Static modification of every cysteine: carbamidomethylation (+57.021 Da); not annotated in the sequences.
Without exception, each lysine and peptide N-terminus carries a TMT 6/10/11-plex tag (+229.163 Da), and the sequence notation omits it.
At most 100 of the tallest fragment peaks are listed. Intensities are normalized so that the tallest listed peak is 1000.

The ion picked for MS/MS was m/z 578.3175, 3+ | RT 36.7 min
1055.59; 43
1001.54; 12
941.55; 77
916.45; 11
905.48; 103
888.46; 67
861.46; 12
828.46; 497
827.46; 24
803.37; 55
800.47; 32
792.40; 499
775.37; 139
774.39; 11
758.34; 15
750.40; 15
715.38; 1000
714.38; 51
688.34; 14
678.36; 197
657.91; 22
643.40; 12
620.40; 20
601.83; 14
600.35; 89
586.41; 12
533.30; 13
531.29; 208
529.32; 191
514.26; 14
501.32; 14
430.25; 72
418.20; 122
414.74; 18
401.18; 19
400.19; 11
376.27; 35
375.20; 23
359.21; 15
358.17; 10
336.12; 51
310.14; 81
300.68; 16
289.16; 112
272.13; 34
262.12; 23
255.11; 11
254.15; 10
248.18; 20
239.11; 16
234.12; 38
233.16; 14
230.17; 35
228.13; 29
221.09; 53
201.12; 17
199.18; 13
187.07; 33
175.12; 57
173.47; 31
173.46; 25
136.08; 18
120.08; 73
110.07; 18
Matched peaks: 120.08 (immonium F), 175.12 (y1), 187.07 (internal AD), 228.13 (internal LN), 230.17 (cleaved tag), 234.12 (internal NF-28), 262.12 (internal NF), 272.13 (y2-17), 289.16 (y2), 359.21 (b1), 375.20 (internal LNF), 400.19 (y3-18), 401.18 (y3-17), 418.20 (y3), 430.25 (b2), 501.32 (a3), 514.26 (y4-17), 529.32 (b3), 531.29 (y4), 600.35 (b4), 678.36 (y5), 715.38 (b5), 774.39 (y6-18), 775.37 (y6-17), 792.40 (y6), 800.47 (a6), 828.46 (b6), 888.46 (y7-17), 905.48 (y7), 941.55 (b7), 1001.54 (y8-17), 1055.59 (b8)
Sequences that fit:
1. EAVADLLNFLENR (confident, 99%)
Modifications: only the fixed ones
Theoretical neutral mass: 1731.9358 Da
Precursor error: -3.0 ppm
Intensity explained: 84%
Bonds covered: 12 of 12
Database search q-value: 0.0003
Protein: Vacuolar protein 8 (CTHT_0028960, G0S7V6)
Residues: 28-40
Organism: Chaetomium thermophilum
Order not shown by the fragments: none

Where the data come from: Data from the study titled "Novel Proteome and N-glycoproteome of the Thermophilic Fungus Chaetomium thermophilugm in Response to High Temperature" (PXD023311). Sample from Thermochaetoides thermophila. Recorded for this sample: strain: CGMCC 3.17990; material: mycelium; medium: CCM medium; time: 3 days growth; temperature: 30, 50 and 55 °C mixed in one TMT set; fraction: 8. Enzyme used for proteolysis: trypsin. The instrument in this experiment was Q Exactive Plus; ions were fragmented by HCD.